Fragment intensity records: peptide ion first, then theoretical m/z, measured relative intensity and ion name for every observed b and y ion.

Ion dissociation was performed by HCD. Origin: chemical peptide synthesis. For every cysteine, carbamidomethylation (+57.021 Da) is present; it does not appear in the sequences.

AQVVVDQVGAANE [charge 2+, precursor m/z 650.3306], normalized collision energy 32
148.060	21	y1
200.103	100	b2
262.103	43	y2
299.171	87	b3
333.140	11	y3
398.240	47	b4
404.178	3	y4
461.199	8	y5
497.308	16	b5
560.267	10	y6
612.335	7	b6
740.394	18	b7
839.462	7	b8
896.484	7	b9
967.521	4	b10
1038.558	1	b11

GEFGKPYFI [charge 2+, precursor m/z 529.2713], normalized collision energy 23
132.102	53	y1
187.071	63	b2
279.170	26	y2
334.140	11	b3
436.239	56	y7^2
539.286	19	y4
667.381	6	y5
724.403	53	y6
779.372	45	b7
871.471	100	y7
926.441	75	b8

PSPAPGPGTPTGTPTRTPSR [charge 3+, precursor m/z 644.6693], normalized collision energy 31
175.119	1	y1
185.092	13	b2
282.145	2	b3
353.182	14	b4
585.815	11	y11^2
636.339	3	y12^2
664.849	2	y13^2
713.376	17	y14^2
741.887	18	y15^2
790.413	100	y16^2
825.932	10	y17^2
874.458	19	y18^2
917.974	6	y19^2

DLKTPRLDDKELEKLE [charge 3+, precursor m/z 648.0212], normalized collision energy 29
148.060	42	y1
229.118	22	b2
261.145	59	y2
356.211	3	b6^2
357.213	9	b3
389.239	26	y3
444.755	11	y7^2
458.261	13	b4
470.267	13	b8^2
502.269	33	y8^2
518.282	12	y4
527.780	18	b9^2
555.314	8	b5
591.828	12	b10^2
631.366	8	y5
656.349	16	b11^2
711.415	12	b6
712.891	13	b12^2
742.901	54	y12^2
760.409	13	y6
777.412	21	b13^2
793.425	100	y13^2
841.460	39	b14^2
857.473	76	y14^2
888.504	9	y7
898.002	11	b15^2
939.526	14	b8
1003.531	5	y8

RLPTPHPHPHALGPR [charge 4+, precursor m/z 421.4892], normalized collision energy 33
175.119	20	y1
270.192	35	b2
272.172	9	y2
325.690	27	y6^2
329.193	43	y3
351.706	21	b6^2
374.217	27	y7^2
390.881	10	b10^3
400.232	6	b7^2
442.277	46	y4
442.746	5	y8^2
468.293	88	b4
468.762	20	b8^2
491.272	11	y9^2
513.314	70	y5
517.288	2	b9^2
559.802	3	y10^2
565.346	3	b5
585.818	7	b10^2
650.373	18	y6
702.405	40	b6
747.426	100	y7
884.485	6	y8
936.516	5	b8
981.538	11	y9

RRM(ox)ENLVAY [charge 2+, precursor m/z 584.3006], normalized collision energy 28
182.081	45	y1
253.118	46	y2
295.147	16	b4^2
313.210	6	b2
352.169	16	b5^2
408.711	34	b6^2
458.245	100	b7^2
460.245	8	b3
493.764	96	b8^2
579.314	3	y5
589.287	9	b4